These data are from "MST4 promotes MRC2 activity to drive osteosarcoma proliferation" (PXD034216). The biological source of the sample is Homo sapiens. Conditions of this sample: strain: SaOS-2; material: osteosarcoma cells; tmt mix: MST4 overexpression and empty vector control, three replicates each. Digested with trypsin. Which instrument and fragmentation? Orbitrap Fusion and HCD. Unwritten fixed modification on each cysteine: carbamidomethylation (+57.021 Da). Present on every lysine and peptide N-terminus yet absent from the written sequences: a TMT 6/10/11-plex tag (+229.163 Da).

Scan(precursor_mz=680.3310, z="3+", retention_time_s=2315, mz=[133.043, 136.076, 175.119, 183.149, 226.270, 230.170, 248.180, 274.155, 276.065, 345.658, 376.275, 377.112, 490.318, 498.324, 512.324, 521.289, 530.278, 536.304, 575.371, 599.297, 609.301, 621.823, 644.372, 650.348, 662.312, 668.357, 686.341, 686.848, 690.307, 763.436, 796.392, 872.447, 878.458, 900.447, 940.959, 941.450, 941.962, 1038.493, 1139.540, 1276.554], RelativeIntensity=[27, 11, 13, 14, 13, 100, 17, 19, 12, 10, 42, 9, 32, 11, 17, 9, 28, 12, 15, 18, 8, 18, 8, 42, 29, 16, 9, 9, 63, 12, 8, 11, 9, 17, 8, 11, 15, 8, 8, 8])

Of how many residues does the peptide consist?
Peptide length = 13 residues.

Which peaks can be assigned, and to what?
230.17 intact tag
690.31 b4
376.28 y1
650.35 y3
490.32 y2
662.31 a4
530.28 b3
133.04 immonium C(cam)
900.45 b6
763.44 y4
872.45 a6
878.46 y5
377.11 internal TCD
1038.49 y6
1139.54 y7
1276.55 b9

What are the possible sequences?
EGNCPLTCDLCNK
Confidence in the match: confident
Next best: none found

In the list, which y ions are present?
y1, y2, y3, y4, y5, y6 and y7.

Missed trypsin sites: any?
No missed sites.

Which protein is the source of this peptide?
PR domain zinc finger protein 10 (PRDM10, Q9NQV6), residues 555 to 567.